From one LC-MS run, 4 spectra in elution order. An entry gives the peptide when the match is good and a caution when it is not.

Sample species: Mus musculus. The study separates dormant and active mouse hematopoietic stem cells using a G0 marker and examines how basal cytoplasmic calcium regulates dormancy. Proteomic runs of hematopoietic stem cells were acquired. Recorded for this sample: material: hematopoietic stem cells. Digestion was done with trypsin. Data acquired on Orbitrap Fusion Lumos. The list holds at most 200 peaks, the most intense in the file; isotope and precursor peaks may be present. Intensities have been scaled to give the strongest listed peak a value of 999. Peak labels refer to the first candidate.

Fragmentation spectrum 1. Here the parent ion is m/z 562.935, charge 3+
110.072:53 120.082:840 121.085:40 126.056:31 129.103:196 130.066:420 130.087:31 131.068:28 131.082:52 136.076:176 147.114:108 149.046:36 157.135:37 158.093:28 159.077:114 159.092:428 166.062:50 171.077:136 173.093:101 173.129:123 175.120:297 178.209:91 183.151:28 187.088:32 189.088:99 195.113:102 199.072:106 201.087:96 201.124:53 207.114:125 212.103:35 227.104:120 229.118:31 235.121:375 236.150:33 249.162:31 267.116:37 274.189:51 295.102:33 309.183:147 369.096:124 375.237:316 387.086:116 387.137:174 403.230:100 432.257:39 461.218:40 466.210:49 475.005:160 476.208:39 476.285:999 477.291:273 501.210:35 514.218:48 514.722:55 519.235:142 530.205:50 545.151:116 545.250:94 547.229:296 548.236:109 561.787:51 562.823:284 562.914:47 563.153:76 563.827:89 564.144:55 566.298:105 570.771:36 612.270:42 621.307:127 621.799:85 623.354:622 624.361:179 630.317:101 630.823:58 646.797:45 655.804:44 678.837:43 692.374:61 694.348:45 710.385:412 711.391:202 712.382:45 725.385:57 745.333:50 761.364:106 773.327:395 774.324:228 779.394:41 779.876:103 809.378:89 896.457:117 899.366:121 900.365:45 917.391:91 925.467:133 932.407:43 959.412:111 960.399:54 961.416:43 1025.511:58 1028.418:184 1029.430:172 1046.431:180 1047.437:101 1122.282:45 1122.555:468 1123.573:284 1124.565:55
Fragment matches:
  175.12 y1
  274.19 y2
  375.24 y3
  476.29 y4
  623.35 y5
  710.39 y6
  1025.51 y8
  1122.56 y9
  630.32 y10 2+
  678.84 y11 2+
  158.09 y1-NH3
  692.37 y6-H2O
  621.31 y10-H2O 2+
  621.80 y10-NH3 2+
  199.07 b2-H2O
  547.23 b5-H2O
  773.33 b7-H2O
  959.41 b8-H2O
  1046.43 b9-H2O
  189.09 a2
  173.13 internal TV-CO
  201.12 internal TV
  212.10 internal NP
  227.10 internal PE
  235.12 internal PH
  461.22 internal PHPE
  110.07 Imm-H
  120.08 Imm-F
  159.09 Imm-W
  121.09 Imm-F isotope
  477.29 y4 isotope
  548.24 b5-H2O isotope
  624.36 y5 isotope
  630.82 y10 2+ isotope
  711.39 y6 isotope
  774.32 b7-H2O isotope
  1047.44 b9-H2O isotope
Plausible peptides:
1) ESNPHPEWSFTTVR: 0.99
Mods: none
Matched intensity: 56%

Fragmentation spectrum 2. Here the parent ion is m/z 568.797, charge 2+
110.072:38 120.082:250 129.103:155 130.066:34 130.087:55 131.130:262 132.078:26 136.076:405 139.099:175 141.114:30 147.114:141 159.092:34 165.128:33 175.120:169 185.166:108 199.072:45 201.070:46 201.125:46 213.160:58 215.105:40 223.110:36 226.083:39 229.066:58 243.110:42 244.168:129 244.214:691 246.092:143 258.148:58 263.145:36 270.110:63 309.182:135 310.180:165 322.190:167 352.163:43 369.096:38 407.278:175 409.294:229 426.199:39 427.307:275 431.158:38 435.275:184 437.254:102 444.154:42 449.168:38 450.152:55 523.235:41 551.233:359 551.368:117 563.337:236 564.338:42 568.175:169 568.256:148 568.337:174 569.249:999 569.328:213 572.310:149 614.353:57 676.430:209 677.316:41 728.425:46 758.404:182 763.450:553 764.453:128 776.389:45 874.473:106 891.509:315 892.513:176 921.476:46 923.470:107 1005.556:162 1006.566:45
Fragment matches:
  175.12 y1
  322.19 y2
  435.28 y3
  563.34 y4
  763.45 y6
  891.51 y7
  1005.56 y8
  246.09 b2
  437.25 y7-H2O 2+
  229.07 b2-NH3
  444.15 b4-NH3
  120.08 Imm-F
  564.34 y4 isotope
  764.45 y6 isotope
  892.51 y7 isotope
  1006.57 y8 isotope
Plausible peptides:
1) MNQSLQLFR: 0.99
Mods: none
Matched intensity: 28%

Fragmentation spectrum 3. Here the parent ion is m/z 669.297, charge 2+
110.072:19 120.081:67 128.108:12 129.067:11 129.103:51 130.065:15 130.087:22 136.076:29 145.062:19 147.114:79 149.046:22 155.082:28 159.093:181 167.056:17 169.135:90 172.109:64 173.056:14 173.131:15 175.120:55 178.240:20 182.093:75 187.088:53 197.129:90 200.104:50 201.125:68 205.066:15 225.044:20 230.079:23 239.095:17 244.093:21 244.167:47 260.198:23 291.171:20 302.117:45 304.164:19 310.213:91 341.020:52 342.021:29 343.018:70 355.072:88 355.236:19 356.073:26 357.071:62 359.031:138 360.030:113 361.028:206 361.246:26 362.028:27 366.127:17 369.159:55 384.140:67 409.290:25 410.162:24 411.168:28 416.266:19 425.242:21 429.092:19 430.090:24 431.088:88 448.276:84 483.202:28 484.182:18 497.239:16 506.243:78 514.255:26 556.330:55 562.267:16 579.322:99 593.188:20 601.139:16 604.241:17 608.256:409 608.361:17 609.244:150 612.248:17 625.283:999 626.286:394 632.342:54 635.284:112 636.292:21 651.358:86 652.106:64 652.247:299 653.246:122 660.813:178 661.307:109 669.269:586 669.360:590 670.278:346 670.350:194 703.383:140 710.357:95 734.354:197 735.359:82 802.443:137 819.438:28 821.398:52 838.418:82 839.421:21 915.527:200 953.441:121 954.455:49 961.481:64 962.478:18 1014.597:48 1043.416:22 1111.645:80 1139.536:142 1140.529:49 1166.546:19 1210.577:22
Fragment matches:
  147.11 y1
  260.20 y2
  361.25 y3
  448.28 y4
  579.32 y5
  710.36 y6
  838.42 y7
  953.44 y8
  129.10 y1-H2O
  130.09 y1-NH3
  821.40 y7-NH3
  155.08 a2
  159.09 Imm-W
  839.42 y7 isotope
Plausible peptides:
1) (-17.03)-QAW(+15.99)DQMMSTLK: 0.80
2) (-17.03)-QAWDQM(+15.99)MSTLK: 0.10
Positional isomers that this scan does not fully resolve.

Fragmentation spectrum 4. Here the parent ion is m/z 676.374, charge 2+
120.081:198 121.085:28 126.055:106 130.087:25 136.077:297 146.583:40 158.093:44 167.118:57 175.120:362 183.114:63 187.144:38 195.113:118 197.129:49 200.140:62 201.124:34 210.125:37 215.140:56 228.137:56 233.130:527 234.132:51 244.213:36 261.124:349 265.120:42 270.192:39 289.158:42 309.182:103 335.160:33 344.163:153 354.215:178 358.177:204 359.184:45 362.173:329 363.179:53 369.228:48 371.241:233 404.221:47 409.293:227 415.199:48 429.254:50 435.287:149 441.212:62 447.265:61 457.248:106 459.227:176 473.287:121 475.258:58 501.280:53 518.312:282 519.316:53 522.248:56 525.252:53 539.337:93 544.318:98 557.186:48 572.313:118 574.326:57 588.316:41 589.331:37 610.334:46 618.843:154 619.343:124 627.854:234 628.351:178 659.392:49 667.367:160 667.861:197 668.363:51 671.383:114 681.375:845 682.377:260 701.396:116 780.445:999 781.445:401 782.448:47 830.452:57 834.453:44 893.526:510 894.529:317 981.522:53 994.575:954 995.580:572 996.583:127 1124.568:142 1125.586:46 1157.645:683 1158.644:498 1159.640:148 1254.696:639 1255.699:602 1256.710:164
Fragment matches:
  175.12 y1
  371.24 y3
  518.31 y4
  681.38 y5
  780.45 y6
  893.53 y7
  447.27 y7 2+
  994.58 y8
  1157.65 y9
  1254.70 y10
  627.85 y10 2+
  195.11 b2
  358.18 b3
  459.23 b4
  572.31 b5
  671.38 b6
  834.45 b7
  981.52 b8
  158.09 y1-NH3
  354.22 y3-NH3
  501.28 y4-NH3
  618.84 y10-H2O 2+
  441.21 b4-H2O
  167.12 a2
  544.32 a5
  667.37 parent-H2O 2+
  667.86 parent-NH3 2+
  187.14 internal TI-CO
  197.13 internal PV
  215.14 internal TI
  233.13 internal PY-CO
  261.12 internal PY
  265.12 internal YT
  344.16 internal PYT-H2O
  362.17 internal PYT
  475.26 internal PYTI
  574.33 internal PYTIV
  120.08 Imm-F
  136.08 Imm-Y
  121.09 Imm-F isotope
  234.13 internal PY-CO isotope
  359.18 b3 isotope
  363.18 internal PYT isotope
  519.32 y4 isotope
  619.34 y10-H2O 2+ isotope
  628.35 y10 2+ isotope
  668.36 parent-NH3 2+ isotope
  682.38 y5 isotope
  781.45 y6 isotope
  782.45 y6 2nd isotope
  894.53 y7 isotope
  995.58 y8 isotope
  996.58 y8 2nd isotope
  1158.64 y9 isotope
  1159.64 y9 2nd isotope
  1255.70 y10 isotope
  1256.71 y10 2nd isotope
Plausible peptides:
1) PPYTIVYFPVR: 0.99
Mods: none
Matched intensity: 86%